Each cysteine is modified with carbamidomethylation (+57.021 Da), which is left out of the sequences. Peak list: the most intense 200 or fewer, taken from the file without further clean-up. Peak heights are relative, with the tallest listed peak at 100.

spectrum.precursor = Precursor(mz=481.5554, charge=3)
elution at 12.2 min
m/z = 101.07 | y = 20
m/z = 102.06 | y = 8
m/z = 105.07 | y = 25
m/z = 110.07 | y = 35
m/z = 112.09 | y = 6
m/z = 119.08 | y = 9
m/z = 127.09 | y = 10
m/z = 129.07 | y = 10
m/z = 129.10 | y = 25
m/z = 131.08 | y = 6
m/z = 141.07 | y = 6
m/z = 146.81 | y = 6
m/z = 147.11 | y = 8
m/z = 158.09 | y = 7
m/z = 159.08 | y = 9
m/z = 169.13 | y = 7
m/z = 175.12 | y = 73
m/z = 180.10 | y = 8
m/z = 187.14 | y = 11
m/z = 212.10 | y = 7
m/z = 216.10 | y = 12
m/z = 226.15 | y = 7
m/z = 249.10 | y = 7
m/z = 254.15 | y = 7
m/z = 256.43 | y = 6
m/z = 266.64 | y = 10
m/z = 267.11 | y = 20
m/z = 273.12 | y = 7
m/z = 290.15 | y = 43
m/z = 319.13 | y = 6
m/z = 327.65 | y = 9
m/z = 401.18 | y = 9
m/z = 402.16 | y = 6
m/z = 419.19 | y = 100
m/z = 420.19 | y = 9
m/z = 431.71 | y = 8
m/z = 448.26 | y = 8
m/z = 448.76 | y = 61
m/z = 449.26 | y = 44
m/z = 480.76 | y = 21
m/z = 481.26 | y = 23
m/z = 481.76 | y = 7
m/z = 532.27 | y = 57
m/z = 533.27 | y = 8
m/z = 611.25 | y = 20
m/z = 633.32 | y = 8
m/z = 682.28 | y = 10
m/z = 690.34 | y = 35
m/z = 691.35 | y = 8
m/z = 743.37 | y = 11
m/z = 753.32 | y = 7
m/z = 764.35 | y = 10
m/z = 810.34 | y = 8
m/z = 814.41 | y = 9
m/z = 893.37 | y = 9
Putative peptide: SQEHEAAGTIEDR - near certain
Mass error: +0.7 ppm
Intensity explained: 64%
Bond coverage: 9 of 12
Protein: Transcriptional regulator, RpiR family (Pden_4542, A1BAR1)
Taxon: Paracoccus denitrificans
Neutral mass: 1441.644 Da
Fragment assignments:
y1+	175.12
y2+	290.15
y3+	419.19
y4+	532.27
y4++	266.64
y5+	633.32
y6+	690.34
b2+	216.10
b5+	611.25
b6+	682.28
b7+	753.32
b8+	810.34
y1-NH3+	158.09
y2-NH3+	273.12
y3-H2O+	401.18
y3-NH3+	402.16
y7-H2O+	743.37
y8-H2O+	814.41
b9-H2O+	893.37
AG internal	129.07
GT-CO internal	131.08
GT-H2O internal	141.07
GT internal	159.08
EH-H2O internal	249.10
EH internal	267.11
immonium Q	101.07
immonium E	102.06
immonium H	110.07
immonium R-NH3	112.09
y3+ iso1	420.19
y4+ iso1	533.27
y6+ iso1	691.35

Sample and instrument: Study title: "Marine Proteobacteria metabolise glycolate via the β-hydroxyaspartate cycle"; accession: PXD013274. Sample origin: Paracoccus denitrificans PD1222. The sample: strain: PD1222; material: cells; time: mid-exponential phase; extract: SDS lysate, tryptic peptides (SP3). The enzyme used for digestion was trypsin. Spectrometer: Q Exactive.